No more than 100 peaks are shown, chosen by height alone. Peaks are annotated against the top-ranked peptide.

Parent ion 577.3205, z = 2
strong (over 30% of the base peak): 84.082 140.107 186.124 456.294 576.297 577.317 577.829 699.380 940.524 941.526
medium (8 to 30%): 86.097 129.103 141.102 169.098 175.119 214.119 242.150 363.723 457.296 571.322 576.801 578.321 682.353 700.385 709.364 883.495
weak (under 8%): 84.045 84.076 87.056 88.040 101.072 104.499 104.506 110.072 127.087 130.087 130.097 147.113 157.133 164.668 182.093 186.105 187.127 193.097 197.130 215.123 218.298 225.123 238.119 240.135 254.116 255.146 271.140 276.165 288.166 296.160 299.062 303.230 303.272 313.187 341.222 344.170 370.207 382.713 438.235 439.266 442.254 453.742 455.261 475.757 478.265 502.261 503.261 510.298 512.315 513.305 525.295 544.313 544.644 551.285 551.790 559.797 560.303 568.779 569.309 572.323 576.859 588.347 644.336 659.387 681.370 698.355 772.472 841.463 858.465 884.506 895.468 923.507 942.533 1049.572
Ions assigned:
940.524	y7
577.317	p 2+
186.124	a2
456.294	y3
699.380	y5
941.526	y7 iso1
214.119	b2
175.119	y1
571.322	y4
242.150	int GK(+56.03)
700.385	y5 iso1
457.296	y3 iso1
682.353	y5-NH3
883.495	y6
439.266	y3-NH3
442.254	y6 2+
942.533	y7 iso2
187.127	a2 iso1
572.323	y4 iso1
88.040	imm D
455.261	b4
341.222	int VGK(+56.03)
884.506	y6 iso1
271.140	b3
681.370	y5-H2O
698.355	b6
370.207	int GK(+56.03)Q
438.235	b4-NH3
84.045	imm Q-NH3
313.187	int K(+56.03)Q
87.056	a1
101.072	imm Q
215.123	b2 iso1
254.116	b3-NH3
Hits:
1) NVGK(+56.03)QDPK(+56.03)R | good, 90%
PTMs: propionylation on K4 and propionylation on K8
Formula: C49H84N16O16
Monoisotopic mass: 1152.6251 Da
Precursor error: +1.1 ppm
Bond coverage: 6 of 8
Source protein: 26S proteasome non-ATPase regulatory subunit 14 (PSMD14, O00487)
Neutral mass: 1152.626 Da
Stretches of unproven order: N1-V2, P7-K8

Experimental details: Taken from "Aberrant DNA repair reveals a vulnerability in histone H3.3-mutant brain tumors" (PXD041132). The biological material was derived from Homo sapiens. The sample: strain: U2OS; material: cells (histone gel bands from total extract). Peptides were produced with trypsin as the protease. Fragment spectra were generated by HCD and measured on Q Exactive HF.